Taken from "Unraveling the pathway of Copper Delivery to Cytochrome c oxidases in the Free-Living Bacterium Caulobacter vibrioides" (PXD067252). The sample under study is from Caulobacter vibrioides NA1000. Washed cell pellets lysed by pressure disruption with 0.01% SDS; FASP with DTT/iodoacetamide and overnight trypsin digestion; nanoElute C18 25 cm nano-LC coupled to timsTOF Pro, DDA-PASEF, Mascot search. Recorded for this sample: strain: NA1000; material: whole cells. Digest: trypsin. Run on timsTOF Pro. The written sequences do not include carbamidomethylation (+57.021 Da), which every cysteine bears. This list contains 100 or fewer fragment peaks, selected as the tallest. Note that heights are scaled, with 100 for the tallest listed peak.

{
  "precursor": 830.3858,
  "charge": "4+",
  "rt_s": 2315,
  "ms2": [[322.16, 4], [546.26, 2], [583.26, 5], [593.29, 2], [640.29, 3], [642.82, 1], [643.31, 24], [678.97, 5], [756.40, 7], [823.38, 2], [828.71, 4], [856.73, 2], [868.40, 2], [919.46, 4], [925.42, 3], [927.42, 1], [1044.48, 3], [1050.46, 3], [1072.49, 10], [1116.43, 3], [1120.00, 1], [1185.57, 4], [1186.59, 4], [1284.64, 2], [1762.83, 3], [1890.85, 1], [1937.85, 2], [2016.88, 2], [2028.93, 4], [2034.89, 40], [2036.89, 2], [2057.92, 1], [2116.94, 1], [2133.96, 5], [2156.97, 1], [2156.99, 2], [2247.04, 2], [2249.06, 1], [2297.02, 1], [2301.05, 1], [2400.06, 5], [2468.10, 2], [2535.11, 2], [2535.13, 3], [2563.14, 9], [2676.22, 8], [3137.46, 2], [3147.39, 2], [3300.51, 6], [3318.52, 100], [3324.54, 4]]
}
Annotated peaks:
- 546.26: y5
- 643.31: y6 +P
- 322.16: y6(2+)
- 756.40: y7 +L
- 919.46: y8 +Y
- 1937.85: y16
- 2034.89: y17 +P
- 678.97: y17(3+)
- 2133.96: y18 +V
- 2247.04: y19 +L
- 868.40: b9
- 925.42: b10 +G
- 1072.49: b11 +F
- 1185.57: b12 +L
- 1284.64: b13 +V
- 1762.83: b17
- 2028.93: b19 +EH
- 2156.99: b20 +Q
- 2400.06: b22 +NE
- 2563.14: b23 +Y
- 2676.22: b24 +L
- 2016.88: y17-H2O
- 2116.94: y18-NH3
- 583.26: b6-H2O
- 640.29: b7-H2O
- 2535.13: a23
- 3318.52: parent
ID: QAMAAQGLD(-18.01)GFLVPHEDEHQNEYLPAANDR (0.30)
Precursor neutral mass: 3317.514 Da